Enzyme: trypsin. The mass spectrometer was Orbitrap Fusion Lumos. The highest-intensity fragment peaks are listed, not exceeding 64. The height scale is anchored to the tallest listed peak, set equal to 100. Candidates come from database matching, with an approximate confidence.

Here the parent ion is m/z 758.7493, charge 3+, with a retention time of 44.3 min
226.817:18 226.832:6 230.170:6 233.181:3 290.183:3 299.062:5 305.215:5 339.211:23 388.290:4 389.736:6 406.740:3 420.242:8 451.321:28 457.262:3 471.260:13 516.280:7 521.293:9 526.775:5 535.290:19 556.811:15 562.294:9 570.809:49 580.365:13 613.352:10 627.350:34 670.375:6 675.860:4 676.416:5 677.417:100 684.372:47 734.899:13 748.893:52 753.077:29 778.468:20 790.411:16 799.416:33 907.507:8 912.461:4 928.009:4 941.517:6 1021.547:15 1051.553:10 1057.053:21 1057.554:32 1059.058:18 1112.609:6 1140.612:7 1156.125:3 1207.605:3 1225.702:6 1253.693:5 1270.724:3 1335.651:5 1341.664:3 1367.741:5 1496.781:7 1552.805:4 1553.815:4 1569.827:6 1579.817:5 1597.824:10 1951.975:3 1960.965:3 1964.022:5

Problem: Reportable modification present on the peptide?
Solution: Affirmative: a TMTpro tag on the N-terminus and a TMTpro tag on K14.

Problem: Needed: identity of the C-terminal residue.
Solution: Lysine (K)

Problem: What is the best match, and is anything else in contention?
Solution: [+304.2071]-DRHVEQALNETPEK[+304.2071]
ID confidence: confident, 99%

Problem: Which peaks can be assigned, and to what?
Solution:
mz,ion
451.321,y_1
580.365,y_2
677.417,y_3
339.211,y_3 2+
778.468,y_4
389.736,y_4 2+
907.507,y_5
1021.547,y_6
928.009,y_13 2+
420.242,b_1
406.740,b_4 2+
941.517,b_5
471.260,b_5 2+
535.290,b_6 2+
1140.612,b_7
570.809,b_7 2+
1253.693,b_8
627.350,b_8 2+
1367.741,b_9
684.372,b_9 2+
1496.781,b_10
748.893,b_10 2+
1597.824,b_11
799.416,b_11 2+
912.461,b_13 2+
1051.553,b_6-H2O
526.775,b_6-NH3 2+
562.294,b_7-NH3 2+
675.860,b_9-NH3 2+
1579.817,b_11-H2O
790.411,b_11-H2O 2+
1112.609,a_7
1225.702,a_8
1569.827,a_11
753.077,precursor-NH3 3+
305.215,intact tag

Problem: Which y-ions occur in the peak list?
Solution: y1, y2, y3, y4, y5, y6 and y13.

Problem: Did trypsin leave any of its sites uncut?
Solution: Yes, 1: after R2.

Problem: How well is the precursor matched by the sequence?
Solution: Theory gives m/z 758.7493; the error is then 0.0 ppm.

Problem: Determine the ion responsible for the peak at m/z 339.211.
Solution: That peak, m/z 339.211, is y_3 2+: the last 3 residues (PEK), charge 2+.